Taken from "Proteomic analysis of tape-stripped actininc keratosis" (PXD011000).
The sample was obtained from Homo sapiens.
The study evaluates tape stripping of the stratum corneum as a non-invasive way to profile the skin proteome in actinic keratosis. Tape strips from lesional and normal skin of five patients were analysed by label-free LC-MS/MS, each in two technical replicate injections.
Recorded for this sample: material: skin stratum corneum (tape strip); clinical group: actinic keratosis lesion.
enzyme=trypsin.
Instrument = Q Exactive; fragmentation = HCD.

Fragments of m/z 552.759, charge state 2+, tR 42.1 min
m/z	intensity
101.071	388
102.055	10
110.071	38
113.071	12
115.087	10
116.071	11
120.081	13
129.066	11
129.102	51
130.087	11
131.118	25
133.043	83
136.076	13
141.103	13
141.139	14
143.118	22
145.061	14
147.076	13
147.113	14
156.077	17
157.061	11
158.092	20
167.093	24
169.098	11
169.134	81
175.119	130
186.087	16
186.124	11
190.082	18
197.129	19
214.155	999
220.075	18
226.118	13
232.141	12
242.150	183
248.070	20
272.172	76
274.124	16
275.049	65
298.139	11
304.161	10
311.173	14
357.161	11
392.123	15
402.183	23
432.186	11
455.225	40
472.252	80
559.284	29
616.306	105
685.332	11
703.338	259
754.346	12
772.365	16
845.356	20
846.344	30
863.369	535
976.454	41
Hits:
1) (cam)-ALC(cam)SGSPAER (85%)
Elemental formula: C43H73N15O17S | Calculated mass: 1103.5030 Da | Share of listed intensity explained: 83% | Bonds covered: 8 of 9 | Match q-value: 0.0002 | Protein match: Thymidine phosphorylase (TYMP, P19971) | Location: 359-368
Peak assignments: 175.119 (y1), 304.161 (y2), 472.252 (y4), 559.284 (y5), 616.306 (y6), 703.338 (y7), 863.369 (y8), 432.186 (y8²⁺), 976.454 (y9), 129.066 (b1), 242.150 (b2), 402.183 (b3), 158.092 (y1-NH3), 455.225 (y4-NH3), 685.332 (y7-H2O), 845.356 (y8-H2O), 846.344 (y8-NH3), 101.071 (a1), 214.155 (a2), 141.103 (int(PA-CO)), 145.061 (int(SG)), 169.098 (int(PA)), 220.075 (int(C(cam)S-CO)), 248.070 (int(C(cam)S)), 274.124 (int(LC(cam))), 298.139 (int(PAE)), 392.123 (int(C(cam)SGS)), 102.055 (Imm-E), 133.043 (Imm-C(cam))